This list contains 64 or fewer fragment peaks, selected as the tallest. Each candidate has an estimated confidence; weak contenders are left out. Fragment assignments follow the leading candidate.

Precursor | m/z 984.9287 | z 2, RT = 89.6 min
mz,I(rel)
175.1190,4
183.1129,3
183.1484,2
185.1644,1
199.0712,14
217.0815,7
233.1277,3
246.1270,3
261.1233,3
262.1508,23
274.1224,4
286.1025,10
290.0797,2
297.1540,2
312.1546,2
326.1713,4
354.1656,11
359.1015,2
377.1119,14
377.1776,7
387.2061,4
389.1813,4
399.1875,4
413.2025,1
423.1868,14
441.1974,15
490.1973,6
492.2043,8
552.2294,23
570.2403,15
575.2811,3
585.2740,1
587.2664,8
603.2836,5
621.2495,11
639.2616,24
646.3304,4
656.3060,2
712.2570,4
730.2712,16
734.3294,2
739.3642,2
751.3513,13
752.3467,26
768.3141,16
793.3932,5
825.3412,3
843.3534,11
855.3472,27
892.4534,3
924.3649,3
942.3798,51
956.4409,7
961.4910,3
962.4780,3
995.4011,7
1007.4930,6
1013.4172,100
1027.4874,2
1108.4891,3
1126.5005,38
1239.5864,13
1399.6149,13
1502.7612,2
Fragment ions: y1 +R at 175.1190, y2 +S at 262.1508, y3 +D at 377.1776, y4 +D at 492.2043, y5 +E at 621.2495, y6 +F at 768.3141, y7 +S at 855.3472, y8 +S at 942.3798, y9 +A at 1013.4172, y10 +I at 1126.5005, y11 +L at 1239.5864, y12 +C[+57.0215] at 1399.6149, b3 +[-17.0265]-QEI at 354.1656, b4 +S at 441.1974, b5 +E at 570.2403, b6 +C[+57.0215] at 730.2712, b7 +L at 843.3534, b8 +I at 956.4409, y8-H2O at 924.3649, y9-H2O at 995.4011, y10-H2O at 1108.4891, b4-H2O at 423.1868, b5-H2O at 552.2294, b6-H2O at 712.2570, b7-H2O at 825.3412, a3 at 326.1713, a4 at 413.2025, internal SE-H2O at 199.0712, internal SE at 217.0815, internal C[+57.0215]L-CO at 246.1270, internal C[+57.0215]L at 274.1224, internal EC[+57.0215] at 290.0797, internal SEC[+57.0215]-H2O at 359.1015, internal SEC[+57.0215] at 377.1119, internal C[+57.0215]LI at 387.2061, internal ISEC[+57.0215] at 490.1973
Match: [-17.0265]-QEISEC[+57.0215]LIASSFEDDSR, almost certain
PTMs: cyclisation to pyroglutamate on the N-terminus and carbamidomethylation on C6
Formula: C81H125N21O34S
Precursor mass error: +0.5 ppm
Bond coverage: 14 of 16
Taxon: Homo sapiens
Precursor neutral mass: 1967.843 Da
Residues whose order the peaks leave open: Q1-I3

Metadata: Taxonomy: Homo sapiens. The proteins were cleaved with trypsin. Dissociation method: HCD.